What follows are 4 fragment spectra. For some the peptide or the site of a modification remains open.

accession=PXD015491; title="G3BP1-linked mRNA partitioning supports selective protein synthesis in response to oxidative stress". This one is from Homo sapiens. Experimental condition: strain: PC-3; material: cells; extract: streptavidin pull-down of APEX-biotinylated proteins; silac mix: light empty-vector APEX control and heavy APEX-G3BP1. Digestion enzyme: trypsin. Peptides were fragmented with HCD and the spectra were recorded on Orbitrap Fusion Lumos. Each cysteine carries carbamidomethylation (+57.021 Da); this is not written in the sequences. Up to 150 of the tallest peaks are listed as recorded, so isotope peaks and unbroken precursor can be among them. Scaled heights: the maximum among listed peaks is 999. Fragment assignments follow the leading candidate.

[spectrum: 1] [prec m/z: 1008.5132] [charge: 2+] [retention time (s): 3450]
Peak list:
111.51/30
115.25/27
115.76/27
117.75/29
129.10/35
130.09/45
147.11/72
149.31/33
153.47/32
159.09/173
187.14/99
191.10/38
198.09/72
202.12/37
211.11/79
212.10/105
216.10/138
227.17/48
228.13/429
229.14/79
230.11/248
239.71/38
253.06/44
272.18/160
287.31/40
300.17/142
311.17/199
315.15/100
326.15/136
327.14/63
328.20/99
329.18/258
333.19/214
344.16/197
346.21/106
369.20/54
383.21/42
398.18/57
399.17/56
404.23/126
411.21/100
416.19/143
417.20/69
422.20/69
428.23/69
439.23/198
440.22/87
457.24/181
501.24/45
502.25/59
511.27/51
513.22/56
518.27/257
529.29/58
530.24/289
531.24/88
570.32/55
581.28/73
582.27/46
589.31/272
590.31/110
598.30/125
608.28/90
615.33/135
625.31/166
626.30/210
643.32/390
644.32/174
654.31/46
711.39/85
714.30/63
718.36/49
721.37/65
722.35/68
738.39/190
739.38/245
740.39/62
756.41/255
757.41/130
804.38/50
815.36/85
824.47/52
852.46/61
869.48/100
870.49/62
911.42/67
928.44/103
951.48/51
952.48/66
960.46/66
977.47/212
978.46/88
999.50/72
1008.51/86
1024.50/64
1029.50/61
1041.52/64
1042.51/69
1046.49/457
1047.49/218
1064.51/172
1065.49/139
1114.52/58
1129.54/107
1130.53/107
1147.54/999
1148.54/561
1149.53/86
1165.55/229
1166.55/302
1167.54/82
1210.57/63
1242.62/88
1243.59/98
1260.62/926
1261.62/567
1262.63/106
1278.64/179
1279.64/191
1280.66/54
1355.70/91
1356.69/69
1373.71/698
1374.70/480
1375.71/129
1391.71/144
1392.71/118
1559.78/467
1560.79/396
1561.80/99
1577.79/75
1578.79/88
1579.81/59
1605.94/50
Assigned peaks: -
Candidate: unidentified

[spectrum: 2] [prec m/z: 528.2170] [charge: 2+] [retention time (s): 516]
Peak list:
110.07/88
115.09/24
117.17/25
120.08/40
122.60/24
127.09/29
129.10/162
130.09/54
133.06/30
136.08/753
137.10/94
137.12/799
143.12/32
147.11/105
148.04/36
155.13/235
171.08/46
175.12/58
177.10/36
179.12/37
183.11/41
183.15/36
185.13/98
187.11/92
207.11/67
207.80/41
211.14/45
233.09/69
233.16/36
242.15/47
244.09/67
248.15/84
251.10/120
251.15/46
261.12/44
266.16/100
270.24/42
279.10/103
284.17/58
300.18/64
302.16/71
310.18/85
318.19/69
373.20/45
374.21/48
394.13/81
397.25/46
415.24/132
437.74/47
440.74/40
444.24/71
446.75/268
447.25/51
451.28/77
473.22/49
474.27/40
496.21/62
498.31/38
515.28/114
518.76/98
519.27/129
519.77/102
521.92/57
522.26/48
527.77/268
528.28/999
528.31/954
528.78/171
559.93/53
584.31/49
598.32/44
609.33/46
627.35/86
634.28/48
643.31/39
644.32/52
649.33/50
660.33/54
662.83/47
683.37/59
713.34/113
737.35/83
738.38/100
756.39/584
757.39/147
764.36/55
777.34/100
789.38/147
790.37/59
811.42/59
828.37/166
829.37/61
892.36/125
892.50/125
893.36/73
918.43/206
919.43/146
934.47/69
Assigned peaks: 136.08 imm Y, 137.12 y1-H2O, 155.13 y1, 251.10 a2, 279.10 b2, 394.13 b3, 444.24 y4, 515.28 y5, 713.34 y7-CH4SO, 777.34 y7, 828.37 y8-CH4SO, 829.37 y8-CH4SO 13C, 892.36 y8, 893.36 y8 13C
Candidate: YDDM(ox)ASAMK(+8) (confidence 0.60) or YDDMASAM(ox)K(+8) (confidence 0.20) or anything else (confidence 0.20)

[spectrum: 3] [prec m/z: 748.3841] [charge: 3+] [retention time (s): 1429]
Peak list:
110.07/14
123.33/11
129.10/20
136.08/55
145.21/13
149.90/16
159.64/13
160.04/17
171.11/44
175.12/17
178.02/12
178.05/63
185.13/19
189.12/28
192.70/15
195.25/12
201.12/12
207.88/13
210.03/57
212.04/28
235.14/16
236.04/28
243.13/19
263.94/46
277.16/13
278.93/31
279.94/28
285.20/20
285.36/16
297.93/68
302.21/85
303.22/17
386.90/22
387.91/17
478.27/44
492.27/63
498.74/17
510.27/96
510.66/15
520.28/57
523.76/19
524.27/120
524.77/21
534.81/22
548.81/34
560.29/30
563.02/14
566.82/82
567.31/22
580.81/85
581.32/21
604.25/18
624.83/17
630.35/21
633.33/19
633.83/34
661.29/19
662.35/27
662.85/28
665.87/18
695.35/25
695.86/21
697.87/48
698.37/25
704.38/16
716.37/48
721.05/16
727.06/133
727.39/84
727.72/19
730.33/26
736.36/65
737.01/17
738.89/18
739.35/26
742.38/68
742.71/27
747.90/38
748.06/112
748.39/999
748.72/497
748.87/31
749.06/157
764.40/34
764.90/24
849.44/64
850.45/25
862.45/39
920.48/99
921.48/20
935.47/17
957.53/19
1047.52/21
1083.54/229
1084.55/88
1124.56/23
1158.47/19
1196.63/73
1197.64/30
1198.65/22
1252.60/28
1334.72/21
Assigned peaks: 110.07 imm H, 136.08 imm Y, 185.13 y1, 520.28 y4, 524.27 b8++, 524.77 b8++ 13C, 580.81 b9++, 581.32 b9++ 13C, 662.35 b10++, 662.85 b10++ 13C, 697.87 b11++, 698.37 b11++ 13C, 716.37 b5, 727.06 precursor-CH4SO+++, 727.39 precursor-CH4SO+++ 13C, 727.72 precursor-CH4SO+++ 13C2, 736.36 y6, 742.38 precursor-H2O+++, 742.71 precursor-H2O+++ 13C, 748.39 precursor+++, 748.72 precursor+++ 13C, 749.06 precursor+++ 13C2, 764.40 y13++, 764.90 y13++ 13C, 849.44 y7, 850.45 y7 13C, 862.45 b14++, 920.48 y8, 921.48 y8 13C, 1047.52 b8, 1083.54 y9, 1084.55 y9 13C, 1196.63 y10, 1197.64 y10 13C, 1198.65 y10 13C2
Candidate: K(+8)R(+10)HEM(ox)PPHIYAITDTAYR(+10) (confidence 0.85) or K(+8)R(+10)H(ox)EMPPHIYAITDTAYR(+10) (confidence 0.05)
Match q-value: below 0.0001
From protein: Myosin-9 (MYH9, P35579)

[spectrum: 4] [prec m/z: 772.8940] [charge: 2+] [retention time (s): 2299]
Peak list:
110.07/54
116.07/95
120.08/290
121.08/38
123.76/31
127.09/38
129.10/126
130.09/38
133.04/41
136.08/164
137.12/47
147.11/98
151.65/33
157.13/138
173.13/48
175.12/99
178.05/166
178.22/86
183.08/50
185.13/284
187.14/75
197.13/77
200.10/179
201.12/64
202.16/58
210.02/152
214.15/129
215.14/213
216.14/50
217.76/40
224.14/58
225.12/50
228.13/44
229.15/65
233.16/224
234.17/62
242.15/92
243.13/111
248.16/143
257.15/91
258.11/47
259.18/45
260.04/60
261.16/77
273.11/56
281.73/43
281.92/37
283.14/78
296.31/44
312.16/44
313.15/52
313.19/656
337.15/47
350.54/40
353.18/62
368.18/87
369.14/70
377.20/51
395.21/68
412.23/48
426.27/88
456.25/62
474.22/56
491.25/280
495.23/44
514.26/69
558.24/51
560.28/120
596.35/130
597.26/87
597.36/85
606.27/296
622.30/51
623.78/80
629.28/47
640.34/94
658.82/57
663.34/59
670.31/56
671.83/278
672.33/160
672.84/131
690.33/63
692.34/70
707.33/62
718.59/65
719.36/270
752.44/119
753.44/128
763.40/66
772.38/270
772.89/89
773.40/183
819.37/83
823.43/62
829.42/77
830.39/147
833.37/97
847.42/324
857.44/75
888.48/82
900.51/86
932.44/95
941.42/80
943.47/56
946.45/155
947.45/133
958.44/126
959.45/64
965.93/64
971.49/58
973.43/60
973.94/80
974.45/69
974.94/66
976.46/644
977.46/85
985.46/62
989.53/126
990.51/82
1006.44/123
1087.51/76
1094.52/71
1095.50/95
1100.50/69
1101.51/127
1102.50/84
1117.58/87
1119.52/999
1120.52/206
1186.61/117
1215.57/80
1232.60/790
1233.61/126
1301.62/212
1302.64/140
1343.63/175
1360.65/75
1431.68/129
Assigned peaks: 129.10 y1-H2O, 130.09 y1-NH3, 147.11 y1, 157.13 a2, 185.13 b2, 200.10 int AQ, 214.15 int QL-CO, 229.15 int LE(me)-CO, 242.15 int QL, 248.16 y2, 257.15 int LE(me), 273.11 int E(me)E, 313.19 b3, 377.20 y3, 426.27 b4, 474.22 y4-NH3, 491.25 y4, 606.27 y5, 671.83 y11-H2O++, 672.33 y11-H2O++ 13C, 672.84 y11-H2O++ 13C2, 719.36 y6, 772.89 precursor++, 830.39 y7-NH3, 847.42 y7, 958.44 y8-H2O, 959.45 y8-H2O 13C, 976.46 y8, 977.46 y8 13C, 1101.51 y9-H2O, 1119.52 y9, 1120.52 y9 13C, 1215.57 y10-NH3, 1232.60 y10, 1343.63 y11-NH3, 1360.65 y11
Candidate: IAQLE(me)EQLDNETK (confidence 0.90)
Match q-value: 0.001
From protein: Myosin-9 (MYH9, P35579)